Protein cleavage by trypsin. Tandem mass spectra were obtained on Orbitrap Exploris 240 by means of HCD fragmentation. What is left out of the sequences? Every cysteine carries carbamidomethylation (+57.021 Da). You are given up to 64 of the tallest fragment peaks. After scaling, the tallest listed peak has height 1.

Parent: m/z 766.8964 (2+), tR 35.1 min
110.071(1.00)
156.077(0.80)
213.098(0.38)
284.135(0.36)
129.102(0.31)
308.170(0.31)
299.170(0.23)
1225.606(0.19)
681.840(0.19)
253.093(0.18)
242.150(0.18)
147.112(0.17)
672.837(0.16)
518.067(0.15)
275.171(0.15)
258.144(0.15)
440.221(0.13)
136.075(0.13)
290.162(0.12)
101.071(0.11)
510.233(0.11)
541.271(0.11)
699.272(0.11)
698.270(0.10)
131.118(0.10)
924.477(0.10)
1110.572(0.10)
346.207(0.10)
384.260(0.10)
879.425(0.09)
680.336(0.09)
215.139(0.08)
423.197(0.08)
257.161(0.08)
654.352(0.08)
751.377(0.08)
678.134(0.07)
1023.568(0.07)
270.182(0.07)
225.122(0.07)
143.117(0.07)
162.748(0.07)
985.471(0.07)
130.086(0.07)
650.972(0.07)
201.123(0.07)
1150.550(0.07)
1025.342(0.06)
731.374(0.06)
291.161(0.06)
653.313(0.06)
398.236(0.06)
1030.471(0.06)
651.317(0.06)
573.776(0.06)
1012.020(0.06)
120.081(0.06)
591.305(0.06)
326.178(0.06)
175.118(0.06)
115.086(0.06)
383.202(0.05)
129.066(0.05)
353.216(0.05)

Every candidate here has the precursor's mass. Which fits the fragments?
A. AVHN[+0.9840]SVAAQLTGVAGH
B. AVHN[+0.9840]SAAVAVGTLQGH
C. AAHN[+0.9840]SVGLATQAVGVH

A = AVHN[+0.9840]SVAAQLTGVAGH.

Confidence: confident
Peak labels: imm Q (101.071), imm H (110.071), AG internal (129.066), a2 (143.117), y1 (156.077), y2 (213.098), LT internal (215.139), QL internal (242.150), HN[+0.9840] internal (253.093), SVA internal (258.144), y3 (284.135), b3-H2O (290.162), b3 (308.170), y4 (383.202), b4 (423.197), y5 (440.221), b5 (510.233), y6 (541.271), y7 (654.352), y14-H2O++ (672.837), b7 (680.336), y14++ (681.840), y15++ (731.374), b8 (751.377), b9 (879.425), y10 (924.477), y11 (1023.568), y12 (1110.572), y13 (1225.606)